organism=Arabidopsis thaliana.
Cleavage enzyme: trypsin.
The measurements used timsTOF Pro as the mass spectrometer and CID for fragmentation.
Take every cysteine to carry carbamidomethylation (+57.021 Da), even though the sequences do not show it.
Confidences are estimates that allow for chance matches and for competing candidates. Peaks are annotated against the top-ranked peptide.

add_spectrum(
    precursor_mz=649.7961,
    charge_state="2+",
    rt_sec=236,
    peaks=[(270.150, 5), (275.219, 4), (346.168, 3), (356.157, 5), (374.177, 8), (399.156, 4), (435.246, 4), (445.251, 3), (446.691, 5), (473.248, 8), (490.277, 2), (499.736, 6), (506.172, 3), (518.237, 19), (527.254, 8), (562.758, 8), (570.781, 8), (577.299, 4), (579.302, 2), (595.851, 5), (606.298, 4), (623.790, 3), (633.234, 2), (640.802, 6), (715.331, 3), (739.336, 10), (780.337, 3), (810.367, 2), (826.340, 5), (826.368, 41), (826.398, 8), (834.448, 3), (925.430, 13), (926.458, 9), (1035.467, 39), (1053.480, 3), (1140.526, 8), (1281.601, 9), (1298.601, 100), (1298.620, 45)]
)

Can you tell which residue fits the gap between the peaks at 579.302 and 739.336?
Peak-to-peak difference 160.034; matches cysteine (C) with carbamidomethylation, residue mass 160.031.

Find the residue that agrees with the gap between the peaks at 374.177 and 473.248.
Between the peaks lies a gap of 99.071, matching valine (V), for which the residue mass is 99.068.

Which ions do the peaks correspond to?
435.246 = y3, 579.302 = y5, 739.336 = y6, 826.368 = y7, 925.430 = y8, 527.254 = y9 2+, 1140.526 = y10, 374.177 = b4, 473.248 = b5, 445.251 = a5, 640.802 = p-H2O 2+, 1298.601 = p

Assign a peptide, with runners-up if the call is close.
1) SASQVSCGSCKK (prob. 0.99)

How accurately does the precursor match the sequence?
Calculated m/z 649.7950 implies an error of +1.7 ppm.

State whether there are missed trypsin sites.
n = 1; after K11.

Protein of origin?
Histone deacetylase HDT1 (HDT1, Q9FVE6), residues 214 to 225 (not unique: other genes encoding it, 4).